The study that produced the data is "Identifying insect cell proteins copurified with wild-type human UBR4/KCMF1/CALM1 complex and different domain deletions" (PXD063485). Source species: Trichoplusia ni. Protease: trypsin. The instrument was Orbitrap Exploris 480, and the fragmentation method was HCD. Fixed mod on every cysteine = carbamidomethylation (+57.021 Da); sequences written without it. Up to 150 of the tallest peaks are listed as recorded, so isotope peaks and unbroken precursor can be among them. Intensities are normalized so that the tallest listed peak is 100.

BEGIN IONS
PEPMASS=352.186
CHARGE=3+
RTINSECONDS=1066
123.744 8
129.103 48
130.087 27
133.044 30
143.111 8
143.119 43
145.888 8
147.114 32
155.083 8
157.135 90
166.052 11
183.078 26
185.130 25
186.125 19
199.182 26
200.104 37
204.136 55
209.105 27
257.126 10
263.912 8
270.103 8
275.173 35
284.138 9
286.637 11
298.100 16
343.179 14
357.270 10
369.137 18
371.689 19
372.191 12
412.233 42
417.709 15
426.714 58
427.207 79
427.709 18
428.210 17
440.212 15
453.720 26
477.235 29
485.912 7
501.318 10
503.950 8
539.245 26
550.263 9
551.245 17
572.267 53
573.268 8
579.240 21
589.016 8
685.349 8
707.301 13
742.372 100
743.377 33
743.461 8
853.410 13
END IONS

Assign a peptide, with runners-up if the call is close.
LAQGLCHAGK
P(correct): 99%
Competing matches: none

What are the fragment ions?
147.114 y1, 204.136 y2, 275.173 y3, 412.233 y4, 572.267 y5, 286.637 y5^2, 685.349 y6, 343.179 y6^2, 742.372 y7, 371.689 y7^2, 185.130 b2, 129.103 y1-H2O, 130.087 y1-NH3, 186.125 y2-H2O, 853.410 y8-NH3, 427.207 y8-NH3^2, 157.135 a2, 200.104 internal AQ, 209.105 internal HA, 257.126 internal AQG, 270.103 internal CH-CO, 298.100 internal CH, 369.137 internal CHA, 133.044 Imm-C(cam), 372.191 y7^2 M+1, 427.709 y8-NH3^2 M+1, 428.210 y8-NH3^2 M+2, 573.268 y5 M+1, 743.377 y7 M+1

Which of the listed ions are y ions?
y1, y2, y3, y4, y5, y6 and y7.

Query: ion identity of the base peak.
The m/z 742.372 peak is y7, meaning the last 7 residues (GLCHAGK), charge 1+.

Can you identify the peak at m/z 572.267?
m/z 572.267 is assigned as y5, that is, the last 5 residues (CHAGK), charge 1+.